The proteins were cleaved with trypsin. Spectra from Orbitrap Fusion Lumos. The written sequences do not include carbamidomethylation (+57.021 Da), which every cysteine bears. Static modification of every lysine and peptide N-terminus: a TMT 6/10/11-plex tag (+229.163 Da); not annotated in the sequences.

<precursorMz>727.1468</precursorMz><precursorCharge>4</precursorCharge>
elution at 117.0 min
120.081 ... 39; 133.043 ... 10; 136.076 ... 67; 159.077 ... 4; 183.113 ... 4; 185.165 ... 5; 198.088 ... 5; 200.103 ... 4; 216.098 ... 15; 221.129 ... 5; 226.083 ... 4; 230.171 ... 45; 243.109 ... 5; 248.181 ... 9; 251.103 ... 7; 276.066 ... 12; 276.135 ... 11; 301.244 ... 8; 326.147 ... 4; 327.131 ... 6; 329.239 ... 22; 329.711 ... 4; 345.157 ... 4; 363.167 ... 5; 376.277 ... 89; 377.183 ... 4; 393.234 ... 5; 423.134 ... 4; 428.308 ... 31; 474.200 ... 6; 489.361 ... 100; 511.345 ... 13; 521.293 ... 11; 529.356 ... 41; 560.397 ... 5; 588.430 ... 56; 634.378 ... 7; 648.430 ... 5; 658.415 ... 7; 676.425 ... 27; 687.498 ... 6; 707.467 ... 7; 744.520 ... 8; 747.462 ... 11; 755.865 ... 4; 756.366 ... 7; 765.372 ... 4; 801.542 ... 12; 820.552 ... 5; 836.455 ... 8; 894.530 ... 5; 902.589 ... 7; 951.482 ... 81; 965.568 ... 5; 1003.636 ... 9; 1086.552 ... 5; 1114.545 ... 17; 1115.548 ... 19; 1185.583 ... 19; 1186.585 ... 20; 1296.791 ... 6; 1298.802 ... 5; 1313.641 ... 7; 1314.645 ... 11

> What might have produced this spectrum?
VVTFCDYAQNTFQVTTGGVVLK
Est. probability: 0.99

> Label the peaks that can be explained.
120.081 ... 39 imm F; 133.043 ... 10 imm C(cam); 136.076 ... 67 imm Y; 159.077 ... 4 TG internal; 183.113 ... 4 n/a; 185.165 ... 5 n/a; 198.088 ... 5 NT-H2O internal; 200.103 ... 4 AQ internal; 216.098 ... 15 NT internal; 221.129 ... 5 n/a; 226.083 ... 4 n/a; 230.171 ... 45 whole tag; 243.109 ... 5 QN internal; 248.181 ... 9 n/a; 251.103 ... 7 n/a; 276.066 ... 12 CD internal; 276.135 ... 11 FQ internal; 301.244 ... 8 a1; 326.147 ... 4 n/a; 327.131 ... 6 n/a; 329.239 ... 22 b1; 329.711 ... 4 n/a; 345.157 ... 4 n/a; 363.167 ... 5 YAQ internal; 376.277 ... 89 y1; 377.183 ... 4 TFQ internal; 393.234 ... 5 n/a; 423.134 ... 4 FCD internal; 428.308 ... 31 b2; 474.200 ... 6 n/a; 489.361 ... 100 y2; 511.345 ... 13 b3-H2O; 521.293 ... 11 n/a; 529.356 ... 41 b3; 560.397 ... 5 n/a; 588.430 ... 56 y3; 634.378 ... 7 n/a; 648.430 ... 5 a4; 658.415 ... 7 b4-H2O; 676.425 ... 27 b4; 687.498 ... 6 y4; 707.467 ... 7 n/a; 744.520 ... 8 y5; 747.462 ... 11 n/a; 755.865 ... 4 n/a; 756.366 ... 7 n/a; 765.372 ... 4 n/a; 801.542 ... 12 y6; 820.552 ... 5 n/a; 836.455 ... 8 b5; 894.530 ... 5 n/a; 902.589 ... 7 y7; 951.482 ... 81 b6; 965.568 ... 5 n/a; 1003.636 ... 9 y8; 1086.552 ... 5 a7; 1114.545 ... 17 b7; 1115.548 ... 19 b7+i; 1185.583 ... 19 b8; 1186.585 ... 20 b8+i; 1296.791 ... 6 n/a; 1298.802 ... 5 n/a; 1313.641 ... 7 b9; 1314.645 ... 11 b9+i

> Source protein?
Complement C1q subcomponent subunit B (C1qb, P14106), residues 194 to 215; the same sequence is also encoded elsewhere (other genes: 1).

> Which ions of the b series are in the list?
b1, b2, b3, b4, b5, b6, b7, b8 and b9.